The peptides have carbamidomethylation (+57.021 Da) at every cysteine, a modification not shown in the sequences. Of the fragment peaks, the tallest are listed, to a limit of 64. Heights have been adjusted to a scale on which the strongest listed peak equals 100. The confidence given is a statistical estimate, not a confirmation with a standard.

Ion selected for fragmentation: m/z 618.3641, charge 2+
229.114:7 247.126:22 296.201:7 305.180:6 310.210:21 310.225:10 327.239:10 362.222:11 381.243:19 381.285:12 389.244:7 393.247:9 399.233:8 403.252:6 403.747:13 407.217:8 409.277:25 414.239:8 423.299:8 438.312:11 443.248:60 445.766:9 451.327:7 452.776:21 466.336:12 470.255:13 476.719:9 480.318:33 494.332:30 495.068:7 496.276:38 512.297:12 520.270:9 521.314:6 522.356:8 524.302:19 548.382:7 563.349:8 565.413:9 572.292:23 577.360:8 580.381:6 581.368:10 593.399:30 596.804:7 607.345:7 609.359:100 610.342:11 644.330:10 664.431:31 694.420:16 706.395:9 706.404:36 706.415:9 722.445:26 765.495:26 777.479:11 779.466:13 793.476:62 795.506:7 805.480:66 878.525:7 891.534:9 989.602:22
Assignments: 247.13 y2 +VE, 443.25 y4 +PV, 572.29 y5 +E, 494.33 b5, 593.40 b6 +V, 664.43 b7 +A, 793.48 b8 +E, 989.60 b10 +PV, 466.34 a5, 609.36 precursor-18^2, 310.21 int PIV, 409.28 int PIVV, 480.32 int PIVVA
Suggested sequence: LAPIVVAEPVVE
Probability: 0.80

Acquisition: Sampled organism(s): Caulobacter vibrioides NA1000. The sample: strain: NA1000; medium: PYE. Proteins were digested with trypsin. Mass spectrometer: timsTOF Pro.